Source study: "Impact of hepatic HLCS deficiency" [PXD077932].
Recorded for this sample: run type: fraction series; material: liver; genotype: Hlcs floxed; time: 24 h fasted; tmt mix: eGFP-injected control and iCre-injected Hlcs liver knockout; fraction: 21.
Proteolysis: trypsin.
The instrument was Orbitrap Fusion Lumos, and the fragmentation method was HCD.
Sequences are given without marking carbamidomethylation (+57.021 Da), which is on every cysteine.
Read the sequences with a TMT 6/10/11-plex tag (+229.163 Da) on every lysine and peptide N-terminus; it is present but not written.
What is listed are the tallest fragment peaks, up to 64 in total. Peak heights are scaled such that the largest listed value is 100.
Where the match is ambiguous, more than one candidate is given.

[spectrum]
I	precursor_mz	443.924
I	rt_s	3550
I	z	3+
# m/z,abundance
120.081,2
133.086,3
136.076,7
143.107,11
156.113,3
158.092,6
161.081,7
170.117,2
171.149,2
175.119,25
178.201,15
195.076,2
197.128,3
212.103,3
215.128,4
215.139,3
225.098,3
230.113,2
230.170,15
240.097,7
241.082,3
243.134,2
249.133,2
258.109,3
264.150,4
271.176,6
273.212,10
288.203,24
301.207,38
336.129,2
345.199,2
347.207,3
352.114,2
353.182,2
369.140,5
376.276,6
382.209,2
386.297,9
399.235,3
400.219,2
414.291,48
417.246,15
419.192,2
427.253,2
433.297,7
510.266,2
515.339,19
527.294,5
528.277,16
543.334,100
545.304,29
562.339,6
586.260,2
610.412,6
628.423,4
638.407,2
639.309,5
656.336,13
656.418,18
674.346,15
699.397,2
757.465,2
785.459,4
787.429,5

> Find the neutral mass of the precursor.
Take the m/z, subtract 1.00728, multiply what remains by 3, and you get 1328.750 Da.

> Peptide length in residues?
Length: 9 residues.

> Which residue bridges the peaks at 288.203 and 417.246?
With a residue mass of 129.043, glutamate (E) matches the gap of 129.043.

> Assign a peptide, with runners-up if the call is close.
1. ALELEQELR | almost certain, 99%

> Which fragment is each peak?
543.334 (b3), 414.291 (b2), 301.207 (b1), 545.304 (y4), 175.119 (y1), 288.203 (y2), 515.339 (a3), 656.418 (b4), 528.277 (y4-17), 417.246 (y3), 674.346 (y5), 230.170 (whole tag), 656.336 (y5-18), 273.212 (a1), 386.297 (a2), 240.097 (int. EQ-18), 158.092 (y1-17), 271.176 (y2-17), 787.429 (y6), 527.294 (y4-18), 785.459 (b5), 628.423 (a4), 264.150 (y4-18(2+)), 215.139 (int. LE-28), 399.235 (y3-18), 258.109 (int. EQ), 400.219 (y3-17), 243.134 (int. LE), 757.465 (a5), 230.113 (int. EQ-28), 638.407 (b4-18)

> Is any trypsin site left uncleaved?
It has none.

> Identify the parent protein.
Alanine aminotransferase 1 (Gpt, Q8QZR5), residues 45 to 53.

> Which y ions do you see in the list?
y1, y2, y3, y4, y5 and y6.

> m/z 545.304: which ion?
Identity of m/z 545.304: y4 - the last 4 residues (QELR), charge 1+.